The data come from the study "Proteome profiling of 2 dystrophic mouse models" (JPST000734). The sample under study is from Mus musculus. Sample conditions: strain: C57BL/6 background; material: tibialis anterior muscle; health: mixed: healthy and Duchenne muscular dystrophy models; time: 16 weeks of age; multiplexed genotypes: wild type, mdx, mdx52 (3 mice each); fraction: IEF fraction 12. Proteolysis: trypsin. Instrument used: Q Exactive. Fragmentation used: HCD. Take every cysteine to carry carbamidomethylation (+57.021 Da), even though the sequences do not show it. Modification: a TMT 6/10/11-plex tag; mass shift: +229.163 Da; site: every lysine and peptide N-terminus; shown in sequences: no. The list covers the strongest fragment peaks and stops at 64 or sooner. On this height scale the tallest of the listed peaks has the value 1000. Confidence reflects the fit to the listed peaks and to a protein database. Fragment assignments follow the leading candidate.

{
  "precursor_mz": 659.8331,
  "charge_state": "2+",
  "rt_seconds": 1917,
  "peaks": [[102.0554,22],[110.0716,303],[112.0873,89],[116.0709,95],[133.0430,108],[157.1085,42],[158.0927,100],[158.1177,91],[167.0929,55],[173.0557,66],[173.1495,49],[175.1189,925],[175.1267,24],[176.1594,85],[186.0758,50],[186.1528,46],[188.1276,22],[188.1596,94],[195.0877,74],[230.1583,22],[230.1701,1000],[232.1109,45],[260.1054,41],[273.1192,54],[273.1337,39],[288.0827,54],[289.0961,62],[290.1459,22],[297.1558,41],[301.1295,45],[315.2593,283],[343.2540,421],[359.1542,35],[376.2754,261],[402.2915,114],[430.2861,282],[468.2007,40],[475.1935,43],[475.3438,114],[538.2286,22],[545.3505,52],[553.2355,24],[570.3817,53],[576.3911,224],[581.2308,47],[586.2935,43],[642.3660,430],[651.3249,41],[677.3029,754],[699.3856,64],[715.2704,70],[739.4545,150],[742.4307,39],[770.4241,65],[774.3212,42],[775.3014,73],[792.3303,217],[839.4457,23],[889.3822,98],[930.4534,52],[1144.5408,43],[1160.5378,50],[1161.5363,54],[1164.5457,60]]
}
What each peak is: 230.17 = whole tag | 175.12 = y1 | 677.30 = y6 | 642.37 = b4 | 343.25 = b1 | 315.26 = a1 | 430.29 = b2 | 792.33 = y7 | 402.29 = a2 | 133.04 = imm(C(cam)) | 158.09 = y1-NH3 | 889.38 = y8 | 112.09 = imm(R-NH3) | 775.30 = y7-NH3 | 173.06 = int N[Deamidated]G | 770.42 = b6 | 699.39 = b5 | 289.10 = int GAC | 273.12 = y2-NH3 | 930.45 = b7 | 232.11 = int CV-CO | 1144.54 = b9 | 774.32 = y7-H2O | 157.11 = y1-H2O | 260.11 = int CV | 651.32 = p-NH3++ | 742.43 = a6 | 290.15 = y2
Call: LSPN[Deamidated]GACVDR (confidence 99%)
Modifications: deamidation on N4
Formula: C51[13C]4H92N15[15N]O19S
Theoretical neutral mass: 1317.6550 Da
Precursor mass error: -2.5 ppm
Explained intensity: 68%
Bond coverage: 9 of 9
Species: Mus musculus
Stretches of unproven order: none